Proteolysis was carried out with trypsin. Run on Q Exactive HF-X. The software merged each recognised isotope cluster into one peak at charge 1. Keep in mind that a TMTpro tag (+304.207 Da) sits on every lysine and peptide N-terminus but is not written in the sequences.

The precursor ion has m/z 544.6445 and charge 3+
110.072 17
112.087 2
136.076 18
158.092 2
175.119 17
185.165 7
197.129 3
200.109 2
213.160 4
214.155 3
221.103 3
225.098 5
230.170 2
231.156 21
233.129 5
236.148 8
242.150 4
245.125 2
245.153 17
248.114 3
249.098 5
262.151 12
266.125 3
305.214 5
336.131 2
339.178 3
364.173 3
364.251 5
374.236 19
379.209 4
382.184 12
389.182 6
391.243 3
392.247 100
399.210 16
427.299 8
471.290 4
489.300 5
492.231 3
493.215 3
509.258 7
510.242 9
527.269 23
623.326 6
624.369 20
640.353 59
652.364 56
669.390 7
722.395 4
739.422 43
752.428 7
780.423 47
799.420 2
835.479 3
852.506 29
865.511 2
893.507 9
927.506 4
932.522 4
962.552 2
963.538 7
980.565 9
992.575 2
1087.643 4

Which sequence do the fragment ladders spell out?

The precursor's neutral mass is 1630.912 Da, given m/z 544.6445 and charge 3+.

y-ion series, C-terminus onward, starting at 19.018 (water plus a proton):
y1 175.119: +156.101 = R
y2 262.151: +87.032 = S
y3 399.210: +137.059 = H
y4 527.269: +128.059 = Q
y5 640.353: +113.084 = L/I
y6 739.422: +99.069 = V
y7 852.506: +113.084 = L/I
y8 980.565: +128.059 = Q
Difference between MH+ and the last y ion: 651.35 = a gap (residues unknown)

b series, read from the N-terminus, beginning at a proton (1.007):
b1 392.247: +391.240 = S with the terminal +304.21
b2 489.300: +97.053 = P
b3 652.364: +163.064 = Y
b4 780.423: +128.059 = Q
b5 893.507: +113.084 = L/I
b6 992.575: +99.068 = V

We match the spectrum to SPYQLVLQHSR, calculated mass 1630.912 Da. The steps do not tell L from I, so the letters chosen there are not shown by the ladders.

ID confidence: 99%
Fragment ions: y1 = 175.119 | y2 = 262.151 | y3 = 399.210 | y3^2+ = 200.109 | y4 = 527.269 | y5 = 640.353 | y6 = 739.422 | y7 = 852.506 | y8 = 980.565 | b1 = 392.247 | b2 = 489.300 | b3 = 652.364 | b4 = 780.423 | b5 = 893.507 | b6 = 992.575 | y1-NH3 = 158.092 | y2-NH3 = 245.125 | y3-NH3 = 382.184 | y4-H2O = 509.258 | y4-NH3 = 510.242 | y5-NH3 = 623.326 | y6-NH3 = 722.395 | y7-NH3 = 835.479 | y8-H2O = 962.552 | y8-NH3 = 963.538 | b2-H2O = 471.290 | b7-H2O = 1087.643 | a1 = 364.251 | a3 = 624.369 | a4 = 752.428 | a5 = 865.511 | int. LV-CO = 185.165 | int. LV = 213.160 | int. QL-CO = 214.155 | int. HS = 225.098 | int. QL = 242.150 | int. QH = 266.125 | int. LQH = 379.209 | int. PYQ = 389.182 | imm. H = 110.072 | imm. R-NH3 = 112.087 | imm. Y = 136.076 | cleaved tag = 305.214